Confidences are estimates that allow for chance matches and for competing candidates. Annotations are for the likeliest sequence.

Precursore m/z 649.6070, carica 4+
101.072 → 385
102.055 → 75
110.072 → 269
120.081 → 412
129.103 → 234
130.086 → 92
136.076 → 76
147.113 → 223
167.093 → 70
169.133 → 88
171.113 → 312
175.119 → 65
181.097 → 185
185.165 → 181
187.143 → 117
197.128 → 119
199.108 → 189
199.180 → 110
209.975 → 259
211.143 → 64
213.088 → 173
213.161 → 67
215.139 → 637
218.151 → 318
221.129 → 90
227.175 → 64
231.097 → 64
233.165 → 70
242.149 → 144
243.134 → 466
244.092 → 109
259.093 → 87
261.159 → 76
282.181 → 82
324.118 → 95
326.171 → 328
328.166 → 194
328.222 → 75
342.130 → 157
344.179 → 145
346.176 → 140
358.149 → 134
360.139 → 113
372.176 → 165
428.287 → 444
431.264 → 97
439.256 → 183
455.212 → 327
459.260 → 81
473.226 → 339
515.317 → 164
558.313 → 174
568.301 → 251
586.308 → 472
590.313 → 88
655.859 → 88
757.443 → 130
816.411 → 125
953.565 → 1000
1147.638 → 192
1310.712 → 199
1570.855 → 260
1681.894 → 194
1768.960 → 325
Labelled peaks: 147.11 = y(1) +K | 218.15 = y(2) +A | 428.29 = y(4) +PL | 515.32 = y(5) +S | 757.44 = y(7) +EI | 953.57 = y(9) +PV | 1147.64 = y(11) +GH | 1310.71 = y(12) +Y | 655.86 = y(12)++ | 1570.86 = y(14) +FI | 1768.96 = y(16) +PT | 243.13 = b(2) +IE | 372.18 = b(3) +E | 473.23 = b(4) +T | 586.31 = b(5) +L | 129.10 = y(1)-H2O | 130.09 = y(1)-NH3 | 455.21 = b(4)-H2O | 568.30 = b(5)-H2O | 215.14 = a(2) | 344.18 = a(3) | 558.31 = a(5) | 169.13 = int(PV-CO) | 171.11 = int(PT-CO) | 181.10 = int(PT-H2O) | 197.13 = int(PV) | 199.11 = int(PT) | 199.18 = int(LI-CO) | 211.14 = int(PL) | 213.09 = int(ET-H2O) | 227.18 = int(LI) | 231.10 = int(ET) | 233.17 = int(FI-CO) | 242.15 = int(IQ) | 259.09 = int(EE) | 261.16 = int(FI) | 282.18 = int(PLA) | 326.17 = int(PVE) | 328.17 = int(PTF-H2O) | 328.22 = int(TLI) | 342.13 = int(EET-H2O) | 346.18 = int(PTF) | 358.15 = int(YGH) | 360.14 = int(EET) | 439.26 = int(PVEI) | 459.26 = int(PTFI) | 101.07 = immonium Q | 102.06 = immonium E | 110.07 = immonium H | 120.08 = immonium F | 136.08 = immonium Y
Putative peptide: IEETLIQPTFIYGHPVEISPLAK
P(correct): 99%
Modified residues: none
Calculated mass: 2594.3996 Da
Precursor error: -0.3 ppm
Cleavages seen: 14 of 22
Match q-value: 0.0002
Taxon: Bacillus subtilis
Precursor neutral mass: 2594.399 Da

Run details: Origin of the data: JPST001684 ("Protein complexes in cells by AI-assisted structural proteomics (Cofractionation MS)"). The sample was sourced from Bacillus subtilis subsp. subtilis str. 168. Conditions of this sample: strain: 168. Enzyme used for proteolysis: trypsin. Spectra from Q Exactive.